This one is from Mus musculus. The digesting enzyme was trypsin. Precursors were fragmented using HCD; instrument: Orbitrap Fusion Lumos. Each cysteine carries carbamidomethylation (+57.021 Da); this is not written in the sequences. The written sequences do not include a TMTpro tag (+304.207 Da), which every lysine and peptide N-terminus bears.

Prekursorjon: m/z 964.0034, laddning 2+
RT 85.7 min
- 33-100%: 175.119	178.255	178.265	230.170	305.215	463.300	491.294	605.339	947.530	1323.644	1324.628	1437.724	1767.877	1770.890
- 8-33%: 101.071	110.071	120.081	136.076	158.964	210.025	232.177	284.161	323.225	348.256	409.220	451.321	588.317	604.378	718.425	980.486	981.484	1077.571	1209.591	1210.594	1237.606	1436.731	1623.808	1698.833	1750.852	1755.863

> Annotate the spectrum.
175.119: y1
409.220: y3
605.339: y5
718.425: y6
947.530: y8
1323.644: y11
1436.731: y12
491.294: b1
604.378: b2
980.486: b5
1209.591: b7
588.317: y5-NH3
463.300: a1
284.161: internal PVS
101.071: imm Q
120.081: imm F
305.215: whole tag
981.484: b5 M+1
1210.594: b7 M+1

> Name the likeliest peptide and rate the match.
WLSCETQLPVSFR [strong, 90%]

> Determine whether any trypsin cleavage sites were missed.
Zero missed sites.

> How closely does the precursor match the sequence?
The deviation from the calculated m/z of 964.0070 is -3.7 ppm.